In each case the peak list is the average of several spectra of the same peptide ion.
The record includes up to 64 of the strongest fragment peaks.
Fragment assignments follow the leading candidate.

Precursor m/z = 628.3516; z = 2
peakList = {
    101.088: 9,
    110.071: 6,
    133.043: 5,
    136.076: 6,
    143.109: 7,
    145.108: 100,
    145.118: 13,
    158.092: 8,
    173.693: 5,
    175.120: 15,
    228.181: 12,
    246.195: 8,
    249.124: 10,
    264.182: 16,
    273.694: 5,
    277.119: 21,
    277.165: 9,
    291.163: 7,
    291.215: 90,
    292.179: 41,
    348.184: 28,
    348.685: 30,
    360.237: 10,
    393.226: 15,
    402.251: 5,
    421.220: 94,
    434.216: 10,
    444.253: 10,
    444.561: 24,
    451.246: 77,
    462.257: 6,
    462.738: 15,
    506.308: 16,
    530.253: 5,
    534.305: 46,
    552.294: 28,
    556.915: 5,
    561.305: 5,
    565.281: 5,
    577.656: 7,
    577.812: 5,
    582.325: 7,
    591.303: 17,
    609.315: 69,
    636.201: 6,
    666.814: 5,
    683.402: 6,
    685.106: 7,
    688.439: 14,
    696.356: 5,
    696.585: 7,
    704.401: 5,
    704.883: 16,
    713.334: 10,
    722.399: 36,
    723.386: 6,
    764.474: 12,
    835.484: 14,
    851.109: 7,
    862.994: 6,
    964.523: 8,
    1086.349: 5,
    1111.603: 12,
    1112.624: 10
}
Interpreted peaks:
291.215,y1 +K(itraq4)
451.246,y2 +C(cam)
552.294,y3 +T
609.315,y4 +G
722.399,y5 +L
835.484,y6 +L
964.523,y7 +E
292.179,b1 +(itraq4)-F
421.220,b2 +E
534.305,b3 +L
434.216,y2-NH3
591.303,y4-H2O
264.182,a1
393.226,a2
506.308,a3
133.043,Imm-C(cam)
145.108,cleaved tag
Best candidate: (itraq4)-FELLGTC(cam)K(itraq4) (99%)
PTMs: an iTRAQ 4-plex tag on the N-terminus, carbamidomethylation on C7 and an iTRAQ 4-plex tag on K8
Calculated monoisotopic mass: 1254.6886 Da
Protein match: Plastid-lipid-associated protein 6, chloroplastic (PAP6, Q9LW57)
Position in protein: 210-217
Taxon: Arabidopsis thaliana

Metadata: The specimen is from Arabidopsis thaliana. The technique used to fragment the peptides was HCD.